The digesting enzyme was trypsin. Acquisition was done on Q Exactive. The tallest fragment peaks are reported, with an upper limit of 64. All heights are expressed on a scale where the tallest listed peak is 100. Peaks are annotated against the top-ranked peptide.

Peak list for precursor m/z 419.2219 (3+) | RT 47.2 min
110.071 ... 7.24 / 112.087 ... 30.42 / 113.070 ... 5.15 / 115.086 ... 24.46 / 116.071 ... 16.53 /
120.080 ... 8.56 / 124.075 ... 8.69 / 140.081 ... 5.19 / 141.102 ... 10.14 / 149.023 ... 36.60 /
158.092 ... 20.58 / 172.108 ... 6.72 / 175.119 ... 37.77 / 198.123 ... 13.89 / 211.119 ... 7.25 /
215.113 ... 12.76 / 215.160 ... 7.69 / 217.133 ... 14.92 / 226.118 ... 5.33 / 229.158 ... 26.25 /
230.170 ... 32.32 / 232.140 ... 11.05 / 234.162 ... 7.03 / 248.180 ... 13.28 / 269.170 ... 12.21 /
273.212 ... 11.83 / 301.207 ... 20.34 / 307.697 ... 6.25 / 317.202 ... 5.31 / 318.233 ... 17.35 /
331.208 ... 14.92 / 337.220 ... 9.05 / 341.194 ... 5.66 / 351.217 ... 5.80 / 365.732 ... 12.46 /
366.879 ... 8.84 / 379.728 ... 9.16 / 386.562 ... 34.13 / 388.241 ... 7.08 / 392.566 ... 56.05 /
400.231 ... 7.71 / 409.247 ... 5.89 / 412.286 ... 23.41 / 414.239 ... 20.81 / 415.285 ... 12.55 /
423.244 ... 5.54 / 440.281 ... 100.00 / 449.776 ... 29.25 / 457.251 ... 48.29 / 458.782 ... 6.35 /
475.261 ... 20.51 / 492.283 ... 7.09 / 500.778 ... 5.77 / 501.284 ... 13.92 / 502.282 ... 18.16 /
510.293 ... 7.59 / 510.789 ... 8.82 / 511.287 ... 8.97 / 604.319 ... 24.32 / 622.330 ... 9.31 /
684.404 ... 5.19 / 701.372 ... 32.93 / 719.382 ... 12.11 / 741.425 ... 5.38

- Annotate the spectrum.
  175.119 (y1) | 232.140 (y2) | 331.208 (y3) | 301.207 (b1) | 229.158 (b2^2+) | 351.217 (b4^2+) | 379.728 (b5^2+) | 158.092 (y1-17) | 215.113 (y2-17) | 400.231 (y4-98) | 457.251 (y5-98) | 604.319 (y6-98) | 701.372 (y7-98) | 440.281 (b2-17) | 269.170 (b3-17^2+) | 684.404 (b4-17) | 741.425 (b5-17) | 414.239 (b6-98^2+) | 492.283 (b8-98^2+) | 273.212 (a1) | 386.562 (precursor-98^3+) | 112.087 (imm R-17) | 120.080 (imm F) | 230.170 (intact tag)

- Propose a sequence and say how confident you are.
  #1 [TMT6plex]-ARPFGS[Phospho]VGR: confident, 99%

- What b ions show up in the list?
  b1, b2, b4 and b5.

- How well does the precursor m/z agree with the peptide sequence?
  Error in ppm: +0.1 (calculated m/z 419.2218).